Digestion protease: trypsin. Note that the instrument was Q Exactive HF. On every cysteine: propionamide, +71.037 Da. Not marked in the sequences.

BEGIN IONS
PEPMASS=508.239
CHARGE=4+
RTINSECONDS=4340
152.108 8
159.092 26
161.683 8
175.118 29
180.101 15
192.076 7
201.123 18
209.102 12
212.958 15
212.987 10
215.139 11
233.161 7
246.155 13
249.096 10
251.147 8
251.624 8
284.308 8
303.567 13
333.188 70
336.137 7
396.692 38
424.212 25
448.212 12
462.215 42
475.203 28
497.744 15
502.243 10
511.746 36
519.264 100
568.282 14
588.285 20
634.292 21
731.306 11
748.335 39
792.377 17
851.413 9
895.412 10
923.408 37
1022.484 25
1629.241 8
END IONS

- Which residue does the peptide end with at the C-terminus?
  Arginine (R).

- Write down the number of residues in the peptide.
  Length: 17 residues.

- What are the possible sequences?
  AHEHIFGMVLM[Oxidation]NDWSAR [firm, 99%]

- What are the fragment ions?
  y1 175.118; y2 246.155; y3 333.188; y4 519.264; y5 634.292; y6 748.335; b2 209.102; b4 475.203; b5 588.285; b7 792.377; b7(2+) 396.692; b8 923.408; b8(2+) 462.215; b9 1022.484; b9(2+) 511.746; b10(2+) 568.282; y4-NH3 502.243; y4-NH3(2+) 251.624; y6-NH3 731.306; int HI 251.147; int FGM 336.137; immonium W 159.092

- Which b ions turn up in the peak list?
  b2, b4, b5, b7, b8, b9 and b10.

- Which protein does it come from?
  Fumarylacetoacetase (FAH, A5PKH3), residues 221 to 237; the same sequence is also encoded elsewhere (other genes: 1).